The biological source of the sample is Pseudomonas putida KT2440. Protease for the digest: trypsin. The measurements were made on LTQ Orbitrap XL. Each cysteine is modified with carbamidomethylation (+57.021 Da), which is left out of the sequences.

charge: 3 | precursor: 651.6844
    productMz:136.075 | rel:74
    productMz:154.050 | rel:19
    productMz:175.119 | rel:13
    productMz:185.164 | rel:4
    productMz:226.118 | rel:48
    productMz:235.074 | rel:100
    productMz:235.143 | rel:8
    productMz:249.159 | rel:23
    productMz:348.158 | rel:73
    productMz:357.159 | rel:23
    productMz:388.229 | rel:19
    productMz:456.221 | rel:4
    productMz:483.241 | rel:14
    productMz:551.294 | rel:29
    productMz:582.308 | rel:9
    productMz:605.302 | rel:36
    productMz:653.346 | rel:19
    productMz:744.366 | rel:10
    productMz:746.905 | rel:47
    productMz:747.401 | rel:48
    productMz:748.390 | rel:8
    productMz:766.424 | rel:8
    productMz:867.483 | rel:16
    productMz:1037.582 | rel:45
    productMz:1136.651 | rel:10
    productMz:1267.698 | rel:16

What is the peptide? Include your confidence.
SM[+15.9949]ILPQMVGLTIAVHNGR
How sure: 99%

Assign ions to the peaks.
[(235.074, "b2+"), (348.158, "b3+"), (226.118, "int PQ"), (747.401, "y14++ isotope"), (746.905, "y14++"), (1037.582, "y10+"), (357.159, "int PQM"), (653.346, "y6+"), (1267.698, "y12+"), (867.483, "y8+"), (483.241, "y4+"), (175.119, "y1+"), (1136.651, "y11+"), (582.308, "y5+"), (766.424, "y7+")]

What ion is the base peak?
The annotation at m/z 235.074 is b2+, which stands for the first 2 residues (SM), charge 1+.

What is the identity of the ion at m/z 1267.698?
The ion y12+ gives the peak at m/z 1267.698; it corresponds to the last 12 residues (MVGLTIAVHNGR), charge 1+.